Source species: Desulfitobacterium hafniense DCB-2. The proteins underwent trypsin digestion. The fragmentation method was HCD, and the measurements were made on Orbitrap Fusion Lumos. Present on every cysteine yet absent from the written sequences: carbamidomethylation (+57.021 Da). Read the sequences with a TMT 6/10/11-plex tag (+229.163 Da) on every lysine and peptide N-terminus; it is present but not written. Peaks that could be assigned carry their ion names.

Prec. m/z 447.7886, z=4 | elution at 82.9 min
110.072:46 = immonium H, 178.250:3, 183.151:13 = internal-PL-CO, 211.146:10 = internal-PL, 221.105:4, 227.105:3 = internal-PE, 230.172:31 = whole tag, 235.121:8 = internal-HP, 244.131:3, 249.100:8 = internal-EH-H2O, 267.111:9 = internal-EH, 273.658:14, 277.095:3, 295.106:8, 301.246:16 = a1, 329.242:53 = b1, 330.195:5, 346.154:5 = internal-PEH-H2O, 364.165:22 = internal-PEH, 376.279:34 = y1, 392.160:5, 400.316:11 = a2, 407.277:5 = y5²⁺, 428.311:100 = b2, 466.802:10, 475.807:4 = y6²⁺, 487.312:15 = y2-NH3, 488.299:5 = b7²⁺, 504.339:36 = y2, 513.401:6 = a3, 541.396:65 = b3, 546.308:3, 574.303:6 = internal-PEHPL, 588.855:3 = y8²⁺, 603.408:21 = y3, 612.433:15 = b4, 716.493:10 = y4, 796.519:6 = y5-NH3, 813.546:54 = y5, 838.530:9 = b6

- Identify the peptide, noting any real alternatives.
  VVLAPEHPLVQK
Match probability: 99%

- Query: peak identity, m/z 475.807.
  The signal at m/z 475.807 corresponds to y6²⁺, namely the last 6 residues (HPLVQK), charge 2+.

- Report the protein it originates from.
  Leucine--tRNA ligase (leuS, B8FUR3), residues 259 to 270.